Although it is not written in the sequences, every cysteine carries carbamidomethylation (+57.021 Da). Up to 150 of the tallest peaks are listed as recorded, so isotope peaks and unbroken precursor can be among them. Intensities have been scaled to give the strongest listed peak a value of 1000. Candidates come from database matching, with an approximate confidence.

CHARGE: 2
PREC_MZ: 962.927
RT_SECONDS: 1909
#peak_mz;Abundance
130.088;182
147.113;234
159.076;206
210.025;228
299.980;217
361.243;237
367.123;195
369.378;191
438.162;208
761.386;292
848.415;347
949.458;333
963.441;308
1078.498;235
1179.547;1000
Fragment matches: y11 = 1179.547, y8 = 848.415, y9 = 949.458, y7 = 761.386, y3 = 361.243, y10 = 1078.498, y1 = 147.113, a2 = 159.076, y1-NH3 = 130.088
Candidate: EGESASNATETSGPDMTIK (confidence 90%)
Formula: C76H125N21O35S
Bonds covered: 7 of 18
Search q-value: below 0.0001
Source protein: PALM2-AKAP2 fusion protein (PALM2AKAP2, Q9Y2D5)
Measured neutral mass: 1923.839 Da

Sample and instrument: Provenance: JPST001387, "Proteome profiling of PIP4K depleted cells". Material from Homo sapiens was analysed. Sample details: strain: U2OS; material: cells. Proteolytic enzyme: trypsin. The instrument used was Q Exactive.